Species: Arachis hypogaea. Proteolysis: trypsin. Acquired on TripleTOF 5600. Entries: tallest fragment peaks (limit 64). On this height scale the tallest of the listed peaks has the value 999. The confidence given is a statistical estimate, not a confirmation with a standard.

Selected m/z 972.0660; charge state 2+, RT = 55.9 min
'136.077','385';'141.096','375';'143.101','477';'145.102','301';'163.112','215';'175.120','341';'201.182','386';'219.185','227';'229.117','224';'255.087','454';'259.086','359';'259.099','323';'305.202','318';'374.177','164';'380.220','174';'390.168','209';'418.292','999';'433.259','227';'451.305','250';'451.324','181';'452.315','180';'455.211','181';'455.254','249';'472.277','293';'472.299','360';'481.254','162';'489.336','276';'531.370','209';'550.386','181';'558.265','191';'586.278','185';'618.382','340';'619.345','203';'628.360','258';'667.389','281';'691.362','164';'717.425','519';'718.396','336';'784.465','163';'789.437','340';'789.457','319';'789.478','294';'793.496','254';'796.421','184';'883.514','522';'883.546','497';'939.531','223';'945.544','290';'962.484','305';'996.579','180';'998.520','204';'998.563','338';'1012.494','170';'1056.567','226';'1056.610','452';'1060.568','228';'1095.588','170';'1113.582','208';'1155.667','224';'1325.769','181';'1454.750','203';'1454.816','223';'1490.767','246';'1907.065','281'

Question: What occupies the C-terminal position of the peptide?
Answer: R = arginine.

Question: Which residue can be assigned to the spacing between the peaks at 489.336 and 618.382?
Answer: Difference 129.046, in line with glutamate (E) (residue mass 129.043).

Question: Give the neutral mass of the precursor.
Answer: Multiplying (m/z − 1.00728) by 2 gives a neutral mass of 1942.117 Da.

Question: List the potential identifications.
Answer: [iTRAQ8plex]-LAEVLDDVGVGVPLSR 99%

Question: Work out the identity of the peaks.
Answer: y(1) (175.120); y(8) (784.465); y(9) (883.546); y(10) (998.563); y(11) (1113.582); b(1) (418.292); b(2) (489.336); b(3) (618.382); b(6) (945.544); b(7) (1060.568); y(4)-NH3 (455.254); y(9)-H2O^2+ (433.259); y(11)-H2O (1095.588)

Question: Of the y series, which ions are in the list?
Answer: y1, y8, y9, y10 and y11.

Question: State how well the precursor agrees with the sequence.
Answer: The error is +6.8 ppm relative to the theoretical m/z of 972.0594.

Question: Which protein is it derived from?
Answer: C2 domain-containing protein (Ahy_A05g021939, A0A445CZ41), residues 97 to 112.

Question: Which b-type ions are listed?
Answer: b1, b2, b3, b6 and b7.